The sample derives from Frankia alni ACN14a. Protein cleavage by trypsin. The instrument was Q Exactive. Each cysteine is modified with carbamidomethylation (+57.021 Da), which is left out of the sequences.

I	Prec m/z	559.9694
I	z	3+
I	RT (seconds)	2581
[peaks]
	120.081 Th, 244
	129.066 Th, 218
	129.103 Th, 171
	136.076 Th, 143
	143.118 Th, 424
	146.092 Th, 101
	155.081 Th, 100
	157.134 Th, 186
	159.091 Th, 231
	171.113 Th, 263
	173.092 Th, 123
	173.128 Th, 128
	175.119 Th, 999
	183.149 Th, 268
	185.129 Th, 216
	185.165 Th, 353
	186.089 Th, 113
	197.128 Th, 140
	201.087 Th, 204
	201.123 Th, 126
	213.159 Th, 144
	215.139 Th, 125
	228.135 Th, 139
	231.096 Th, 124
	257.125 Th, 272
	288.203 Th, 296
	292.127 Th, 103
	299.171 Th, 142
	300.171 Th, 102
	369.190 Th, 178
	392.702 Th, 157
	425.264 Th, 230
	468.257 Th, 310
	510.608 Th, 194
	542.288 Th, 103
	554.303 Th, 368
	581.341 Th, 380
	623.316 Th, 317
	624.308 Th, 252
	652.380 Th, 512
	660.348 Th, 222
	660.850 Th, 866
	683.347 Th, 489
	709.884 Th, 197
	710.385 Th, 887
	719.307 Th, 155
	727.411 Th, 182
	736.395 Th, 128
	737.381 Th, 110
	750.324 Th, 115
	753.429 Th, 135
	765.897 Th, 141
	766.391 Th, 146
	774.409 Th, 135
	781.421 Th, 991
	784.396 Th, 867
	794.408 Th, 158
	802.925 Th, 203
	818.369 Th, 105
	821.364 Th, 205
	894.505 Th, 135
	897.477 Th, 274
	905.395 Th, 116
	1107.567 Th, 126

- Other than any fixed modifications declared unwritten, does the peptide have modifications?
  None to report.

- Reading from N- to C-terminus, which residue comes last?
  Arginine [R].

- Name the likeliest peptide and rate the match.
  RPDVLAELTEEHIR (near certain)

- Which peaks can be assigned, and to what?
  175.12 [y1], 781.42 [b7], 784.40 [y6], 652.38 [b6], 683.35 [y5], 581.34 [b5], 554.30 [y4], 468.26 [b4], 288.20 [y2], 897.48 [y7], 425.26 [y3], 369.19 [b3], 392.70 [y6^2+], 766.39 [y6-H2O], 894.51 [b8], 753.43 [a7], 1107.57 [b10-NH3]

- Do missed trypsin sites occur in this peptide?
  No, none.

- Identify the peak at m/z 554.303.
  Assignment for m/z 554.303: y4, i.e. the last 4 residues (EHIR), charge 1+.

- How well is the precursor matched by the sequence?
  Theory gives m/z 559.9688; the error is then +1.1 ppm.